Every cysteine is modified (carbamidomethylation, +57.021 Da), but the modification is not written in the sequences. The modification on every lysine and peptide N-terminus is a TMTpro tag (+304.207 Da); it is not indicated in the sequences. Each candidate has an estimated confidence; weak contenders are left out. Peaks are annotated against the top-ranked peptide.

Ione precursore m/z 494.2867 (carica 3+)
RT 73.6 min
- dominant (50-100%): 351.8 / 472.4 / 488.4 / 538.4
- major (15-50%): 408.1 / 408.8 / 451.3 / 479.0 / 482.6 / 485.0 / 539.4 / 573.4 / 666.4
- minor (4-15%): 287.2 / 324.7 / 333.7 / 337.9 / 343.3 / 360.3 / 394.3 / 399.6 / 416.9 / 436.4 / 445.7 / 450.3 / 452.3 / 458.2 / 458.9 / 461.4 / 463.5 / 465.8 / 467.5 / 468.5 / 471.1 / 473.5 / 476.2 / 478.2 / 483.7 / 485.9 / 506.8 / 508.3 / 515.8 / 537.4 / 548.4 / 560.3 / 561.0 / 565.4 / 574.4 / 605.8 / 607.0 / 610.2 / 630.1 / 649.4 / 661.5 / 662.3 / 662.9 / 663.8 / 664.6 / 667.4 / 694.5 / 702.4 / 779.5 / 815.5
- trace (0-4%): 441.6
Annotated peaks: y1 (451.3) | y2 (538.4) | y3 (666.4) | y4 (779.5) | b1 (436.4) | b2 (573.4) | b2^2 (287.2) | b3 (702.4) | b3^2 (351.8) | b4 (815.5) | b5^2 (472.4) | b6^2 (515.8) | y3-NH3 (649.4) | b6-H2O^2 (506.8) | b4^2 or a1 (408.1) | parent-H2O^3 (488.4) | y1 M+1 (452.3) | y2 M+1 (539.4) | b2 M+1 (574.4) | y3 M+1 (667.4)
Match: MHELQSK
Probability correct: 98%
Elemental formula: C52[13C]14H111N13[15N]4O18S | Precursor mass error: +1.2 ppm | Intensity explained: 58% | Backbone bonds with an ion: 6 of 6 | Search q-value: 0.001 | Protein: A-kinase anchor protein 9 (AKAP9, Q99996) | Taxon: Homo sapiens | Precursor neutral mass: 1479.838 Da | Order taken from the database: none

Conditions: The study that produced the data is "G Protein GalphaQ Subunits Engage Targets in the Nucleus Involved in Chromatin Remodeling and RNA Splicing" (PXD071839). In terms of species, the sample is from Homo sapiens. Proximity labeling screen to identify signaling partners of the G protein alpha subunit Galphaq in HEK293A cells using TurboID fused to wild-type or constitutively active (Q209L) Galphaq, with a plasma membrane-targeted TurboID-CaaX as a non-specific control, each in triplicate. Biotinylated proteins were captured by streptavidin and quantified by TMT10plex multiplexed LC-MS/MS. Experimental condition: strain: HEK293A; material: cells; extract: streptavidin pulldown of biotinylated proteins; multiplexed conditions: Galphaq(Q209L)-TurboID, Galphaq(wild type)-TurboID, TurboID-CaaX control. Digestion was done with trypsin. Note that the data were acquired on Orbitrap Fusion with CID fragmentation. Fragments were measured at unit resolution, so match them within 0.5 m/z.